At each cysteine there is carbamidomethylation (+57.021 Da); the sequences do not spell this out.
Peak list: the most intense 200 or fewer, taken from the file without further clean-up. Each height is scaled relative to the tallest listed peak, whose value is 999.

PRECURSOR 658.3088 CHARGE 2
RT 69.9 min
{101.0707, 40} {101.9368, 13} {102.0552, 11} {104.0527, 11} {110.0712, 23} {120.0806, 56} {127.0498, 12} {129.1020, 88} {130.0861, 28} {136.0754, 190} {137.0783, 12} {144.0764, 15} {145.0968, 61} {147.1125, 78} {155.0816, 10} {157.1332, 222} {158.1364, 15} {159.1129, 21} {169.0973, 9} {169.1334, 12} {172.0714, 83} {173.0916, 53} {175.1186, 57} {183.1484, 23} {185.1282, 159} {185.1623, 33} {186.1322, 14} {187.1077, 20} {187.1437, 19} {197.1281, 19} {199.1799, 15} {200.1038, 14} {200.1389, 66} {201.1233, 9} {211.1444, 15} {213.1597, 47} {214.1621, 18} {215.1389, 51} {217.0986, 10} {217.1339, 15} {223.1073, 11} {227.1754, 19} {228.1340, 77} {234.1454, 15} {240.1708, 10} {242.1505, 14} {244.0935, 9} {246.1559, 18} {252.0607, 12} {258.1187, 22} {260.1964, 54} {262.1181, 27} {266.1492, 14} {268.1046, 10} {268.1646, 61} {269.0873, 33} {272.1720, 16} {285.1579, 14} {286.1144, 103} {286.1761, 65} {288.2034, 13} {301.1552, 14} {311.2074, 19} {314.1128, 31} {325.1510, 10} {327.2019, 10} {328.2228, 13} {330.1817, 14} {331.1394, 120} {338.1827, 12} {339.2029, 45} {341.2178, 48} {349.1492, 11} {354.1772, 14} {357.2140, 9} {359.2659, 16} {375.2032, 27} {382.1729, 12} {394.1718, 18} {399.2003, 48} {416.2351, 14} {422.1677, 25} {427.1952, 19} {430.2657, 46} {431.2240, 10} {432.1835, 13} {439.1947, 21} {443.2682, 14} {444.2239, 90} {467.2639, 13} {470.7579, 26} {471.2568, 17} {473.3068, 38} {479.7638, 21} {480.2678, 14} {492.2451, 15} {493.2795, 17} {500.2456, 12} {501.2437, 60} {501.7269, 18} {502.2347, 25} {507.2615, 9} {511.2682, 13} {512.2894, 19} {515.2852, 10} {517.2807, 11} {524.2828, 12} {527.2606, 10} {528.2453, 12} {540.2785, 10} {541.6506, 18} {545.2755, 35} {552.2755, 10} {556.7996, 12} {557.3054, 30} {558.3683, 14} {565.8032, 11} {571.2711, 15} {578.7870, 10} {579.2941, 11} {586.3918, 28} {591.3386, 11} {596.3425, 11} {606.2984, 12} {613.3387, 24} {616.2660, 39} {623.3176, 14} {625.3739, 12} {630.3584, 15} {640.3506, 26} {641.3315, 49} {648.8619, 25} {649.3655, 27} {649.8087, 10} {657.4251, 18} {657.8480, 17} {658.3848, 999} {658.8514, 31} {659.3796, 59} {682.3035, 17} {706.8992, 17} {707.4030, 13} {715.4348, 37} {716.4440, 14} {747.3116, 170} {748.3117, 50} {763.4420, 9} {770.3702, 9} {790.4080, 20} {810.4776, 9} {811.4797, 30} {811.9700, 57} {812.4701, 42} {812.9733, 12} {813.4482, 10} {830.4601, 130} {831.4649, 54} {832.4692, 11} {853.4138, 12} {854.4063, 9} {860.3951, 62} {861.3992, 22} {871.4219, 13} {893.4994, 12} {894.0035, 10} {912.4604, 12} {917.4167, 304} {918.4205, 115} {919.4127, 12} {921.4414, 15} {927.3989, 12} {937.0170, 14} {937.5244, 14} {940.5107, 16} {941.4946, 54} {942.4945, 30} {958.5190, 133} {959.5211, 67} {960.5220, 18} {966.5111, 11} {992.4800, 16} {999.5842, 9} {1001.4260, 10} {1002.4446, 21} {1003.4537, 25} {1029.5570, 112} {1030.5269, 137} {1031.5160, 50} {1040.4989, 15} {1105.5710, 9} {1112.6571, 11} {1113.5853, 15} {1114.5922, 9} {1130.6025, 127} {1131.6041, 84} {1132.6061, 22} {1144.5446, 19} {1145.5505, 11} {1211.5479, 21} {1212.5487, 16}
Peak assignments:
175.12 y1
338.18 y2
501.24 y3
616.27 y4
747.31 y5
860.40 y6
917.42 y7
1144.54 y9
172.07 b2
286.11 b3
399.20 b4
268.10 b3-18
269.09 b3-17
382.17 b4-17
439.19 b5-17
552.28 b6-17
144.08 a2
258.12 a3
104.05 M immonium
136.08 Y immonium
137.08 Y immonium isotope
748.31 y5 isotope
861.40 y6 isotope
918.42 y7 isotope
1145.55 y9 isotope
Peptide call: NGNLGIMDYYR [near certain, 99%]
Elemental formula: C57H86N16O18S | Calculated mass: 1314.6027 Da | Mass error: +0.3 ppm | Intensity explained: 20% | Bond coverage: 9 of 10 | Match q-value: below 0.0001 | Species: Bacteroides intestinalis | Stretches of unproven order: N1-G2
Another precursor seems to contribute: ALTAQDELNVLK, 2+, precursor 657.87. Ions: y1 147.11, b2 185.13, y2 260.20, b3 286.18, b4 357.21, y3 359.27, y4 473.31, y5 586.39, y6 715.43, y7 830.46, y8 958.52, y9 1029.56, y10 1130.60

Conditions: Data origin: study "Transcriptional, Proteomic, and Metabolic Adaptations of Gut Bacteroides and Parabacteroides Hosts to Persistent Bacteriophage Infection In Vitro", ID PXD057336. Pellets and lyophilized supernatants were lysed in SDS/TEAB, reduced with DTT, alkylated with IAA and trypsin-digested on S-Trap columns. 1D nanoLC-MS/MS ran on a 75 cm C18 column with a 140 min gradient on an Orbitrap Exploris 480, top-15 DDA. Protease: trypsin. Tandem mass spectra were obtained on Orbitrap Exploris 480 by means of HCD fragmentation.